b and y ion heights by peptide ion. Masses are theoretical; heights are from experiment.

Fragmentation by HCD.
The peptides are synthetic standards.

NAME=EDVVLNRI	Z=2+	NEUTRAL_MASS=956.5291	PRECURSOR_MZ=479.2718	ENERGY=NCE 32
# ProductMz|abundance|assignment
515.33|1.000|y4
614.40|0.750|y5
402.25|0.490|y3
245.08|0.360|b2
713.47|0.250|y6
344.15|0.120|b3
132.10|0.100|y1
828.49|0.050|y7
288.20|0.040|y2
826.44|0.030|b7

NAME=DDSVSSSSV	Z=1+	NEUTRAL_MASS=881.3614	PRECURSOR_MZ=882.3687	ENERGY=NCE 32
# ProductMz|abundance|assignment
318.09|1.000|b3
231.06|0.341|b2
417.16|0.307|b4
504.19|0.284|b5
205.12|0.193|y2
292.15|0.193|y3
466.21|0.136|y5

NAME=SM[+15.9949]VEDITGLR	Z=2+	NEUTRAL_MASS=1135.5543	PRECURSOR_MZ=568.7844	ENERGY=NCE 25
# ProductMz|abundance|assignment
902.49|1.000|y8
235.07|0.720|b2
803.43|0.610|y7
674.38|0.300|y6
334.14|0.230|b3
446.27|0.180|y4
345.22|0.100|y3
559.36|0.090|y5
525.27|0.080|y9^2+
463.19|0.070|b4
175.12|0.060|y1
578.21|0.060|b5
691.30|0.030|b6
451.75|0.020|y8^2+
792.34|0.020|b7